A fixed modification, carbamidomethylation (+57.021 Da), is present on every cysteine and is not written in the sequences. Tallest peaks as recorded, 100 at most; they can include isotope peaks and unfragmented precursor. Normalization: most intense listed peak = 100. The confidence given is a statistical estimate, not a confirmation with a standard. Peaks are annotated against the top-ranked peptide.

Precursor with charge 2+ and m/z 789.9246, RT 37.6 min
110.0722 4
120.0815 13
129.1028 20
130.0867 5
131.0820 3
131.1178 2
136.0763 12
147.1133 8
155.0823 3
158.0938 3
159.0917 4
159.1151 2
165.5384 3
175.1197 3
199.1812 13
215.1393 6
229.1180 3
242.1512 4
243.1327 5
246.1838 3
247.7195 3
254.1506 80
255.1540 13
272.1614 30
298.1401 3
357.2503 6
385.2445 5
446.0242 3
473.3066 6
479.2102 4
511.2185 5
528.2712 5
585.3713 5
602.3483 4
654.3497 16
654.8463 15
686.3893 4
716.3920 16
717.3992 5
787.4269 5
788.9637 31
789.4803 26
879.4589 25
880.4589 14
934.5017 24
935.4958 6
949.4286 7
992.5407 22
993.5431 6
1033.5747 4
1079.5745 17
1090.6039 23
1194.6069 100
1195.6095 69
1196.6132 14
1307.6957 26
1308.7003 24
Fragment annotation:
y1 +K: 147.1133
y2 +V: 246.1838
y4 +NL: 473.3066
y5 +E: 602.3483
y6 +N: 716.3920
y7 +Y: 879.4589
y8 +L: 992.5407
y9 +S: 1079.5745
y10 +N[Deamidated]: 1194.6069
y11 +L: 1307.6957
y11 2+: 654.3497
b3 +ASI: 272.1614
b4 +L: 385.2445
y1-H2O: 129.1028
y1-NH3: 130.0867
b3-H2O: 254.1506
a2: 131.0820
a4: 357.2503
internal-LN[Deamidated]: 229.1180
immonium Y: 136.0763
b3-H2O M+1: 255.1540
y11 2+ M+1: 654.8463
y6 M+1: 717.3992
y7 M+1: 880.4589
y8 M+1: 993.5431
y10 M+1: 1195.6095
y10 M+2: 1196.6132
y11 M+1: 1308.7003
Likeliest peptide: ASILN[Deamidated]SLYNENLVK, 0.99
Modified residues: deamidation on N5
Formula: C70H115N17O24
Theoretical neutral mass: 1577.8301 Da
Mass error: +2.9 ppm
Cleavages seen: 10 of 13
Protein match: eIF5-mimic protein 2 (BZW1, Q7L1Q6)
Location: 165-178
Protein's organism: Homo sapiens
Neutral mass: 1577.835 Da
Stretches of unproven order: A1-I3, N11-L12

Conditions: Sample species: Homo sapiens. Spectra were acquired by HCD fragmentation.